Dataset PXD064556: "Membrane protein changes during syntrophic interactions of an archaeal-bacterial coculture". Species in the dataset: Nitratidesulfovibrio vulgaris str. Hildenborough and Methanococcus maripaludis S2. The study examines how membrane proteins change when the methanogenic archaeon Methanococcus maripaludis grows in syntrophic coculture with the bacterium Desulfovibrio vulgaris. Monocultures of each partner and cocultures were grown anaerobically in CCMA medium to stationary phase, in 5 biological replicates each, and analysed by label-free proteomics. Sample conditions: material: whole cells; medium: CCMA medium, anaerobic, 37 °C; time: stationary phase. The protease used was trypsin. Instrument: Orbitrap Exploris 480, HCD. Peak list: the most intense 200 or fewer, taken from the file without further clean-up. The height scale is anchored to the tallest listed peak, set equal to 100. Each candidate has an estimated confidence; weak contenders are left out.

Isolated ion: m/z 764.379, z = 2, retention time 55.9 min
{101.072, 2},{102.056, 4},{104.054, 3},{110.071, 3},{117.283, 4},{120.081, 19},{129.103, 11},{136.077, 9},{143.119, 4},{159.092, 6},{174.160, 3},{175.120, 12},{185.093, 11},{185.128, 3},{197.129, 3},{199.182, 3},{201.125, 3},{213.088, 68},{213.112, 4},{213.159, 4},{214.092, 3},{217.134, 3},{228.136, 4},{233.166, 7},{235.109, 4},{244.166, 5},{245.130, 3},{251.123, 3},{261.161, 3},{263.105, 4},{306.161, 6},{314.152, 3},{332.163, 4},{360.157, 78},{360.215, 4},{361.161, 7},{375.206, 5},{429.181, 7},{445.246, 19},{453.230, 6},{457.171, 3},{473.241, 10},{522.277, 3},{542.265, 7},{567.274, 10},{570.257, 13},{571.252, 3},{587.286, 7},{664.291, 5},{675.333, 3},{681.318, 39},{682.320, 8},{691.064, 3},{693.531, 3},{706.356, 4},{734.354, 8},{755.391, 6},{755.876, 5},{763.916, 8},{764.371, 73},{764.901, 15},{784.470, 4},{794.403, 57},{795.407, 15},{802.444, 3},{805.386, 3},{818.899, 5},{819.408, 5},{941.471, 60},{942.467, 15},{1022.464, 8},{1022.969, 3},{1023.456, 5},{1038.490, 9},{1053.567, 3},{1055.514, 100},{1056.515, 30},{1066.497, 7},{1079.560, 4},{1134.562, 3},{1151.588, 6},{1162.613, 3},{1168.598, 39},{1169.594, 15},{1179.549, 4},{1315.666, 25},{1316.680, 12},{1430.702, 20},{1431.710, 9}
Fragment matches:
  104.054 immonium M
  120.081 immonium F
  175.120 y1
  185.093 a2
  213.088 b2
  214.092 b2 M+1
  228.136 LN internal
  233.166 FL-CO internal
  235.109 DF-CO internal
  261.161 FL internal
  263.105 DF internal
  306.161 y2
  332.163 a3
  360.157 b3
  361.161 b3 M+1
  375.206 FLN internal
  445.246 a4
  453.230 y3
  473.241 b4
  522.277 FLNF internal
  567.274 y4
  570.257 b5-NH3
  587.286 b5
  664.291 y5-NH3
  681.318 y5
  682.320 y5 M+1
  706.356 a6
  734.354 b6
  794.403 y6
  795.407 y6 M+1
  941.471 y7
  942.467 y7 M+1
  1038.490 y8-NH3
  1055.514 y8
  1056.515 y8 M+1
  1168.598 y9
  1169.594 y9 M+1
  1315.666 y10
  1316.680 y10 M+1
  1430.702 y11
  1431.710 y11 M+1
Candidate peptides:
1. PDFLNFLNNFMR | 0.99
Calculated monoisotopic mass: 1526.7340 Da | Matched intensity: 73% | Neutral mass: 1526.743 Da | Peptide ends: one end was not made by the enzyme | Order not fixed by the main ion series: none